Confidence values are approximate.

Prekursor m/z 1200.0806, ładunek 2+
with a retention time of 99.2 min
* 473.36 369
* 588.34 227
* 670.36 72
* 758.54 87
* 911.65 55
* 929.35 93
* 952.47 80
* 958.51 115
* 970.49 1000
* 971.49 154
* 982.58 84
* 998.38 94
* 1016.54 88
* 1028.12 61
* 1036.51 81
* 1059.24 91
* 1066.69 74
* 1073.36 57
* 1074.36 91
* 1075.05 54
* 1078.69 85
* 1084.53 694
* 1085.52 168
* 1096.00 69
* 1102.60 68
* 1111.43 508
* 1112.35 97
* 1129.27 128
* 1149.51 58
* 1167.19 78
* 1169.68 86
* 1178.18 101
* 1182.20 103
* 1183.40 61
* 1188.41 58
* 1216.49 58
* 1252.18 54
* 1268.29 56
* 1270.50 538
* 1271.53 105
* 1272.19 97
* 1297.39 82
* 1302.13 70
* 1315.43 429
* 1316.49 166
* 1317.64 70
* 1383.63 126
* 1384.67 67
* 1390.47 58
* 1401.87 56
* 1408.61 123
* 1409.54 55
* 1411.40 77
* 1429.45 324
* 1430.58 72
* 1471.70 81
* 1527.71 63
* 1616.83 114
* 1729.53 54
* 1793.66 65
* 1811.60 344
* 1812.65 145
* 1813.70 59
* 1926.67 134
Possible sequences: {"C(+125.05)VGVGESDGSIWNPDGIDPK(+229.16)": "99%"}
Chemical formula: C101[13C]4H160N25[15N]O36S
Mass error: +6.4 ppm
Matched intensity: 73%
Backbone bonds with an ion: 12 of 19
Assignments:
473.36  y2
588.34  y3
758.54  y5
970.49  y7
1084.53  y8
1270.50  y9
1383.63  y10
1527.71  y12
958.51  y16^2
1036.51  y18^2
670.36  b6
929.35  b9
1129.27  b11
1315.43  b12
1429.45  b13
1811.60  b17
1926.67  b18
952.47  y7-H2O
998.38  b10-H2O
1111.43  b11-H2O
1297.39  b12-H2O
1411.40  b13-H2O
1793.66  b17-H2O
971.49  y7 M+1
1085.52  y8 M+1
1112.35  b11-H2O M+1
1271.53  y9 M+1
1316.49  b12 M+1
1384.67  y10 M+1
1430.58  b13 M+1
1812.65  b17 M+1

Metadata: Taxon: Mus musculus. enzyme=trypsin. The fragmentation method was CID, and the measurements were made on LTQ Orbitrap Velos. Fragments were measured at unit resolution, so match them within 0.5 m/z.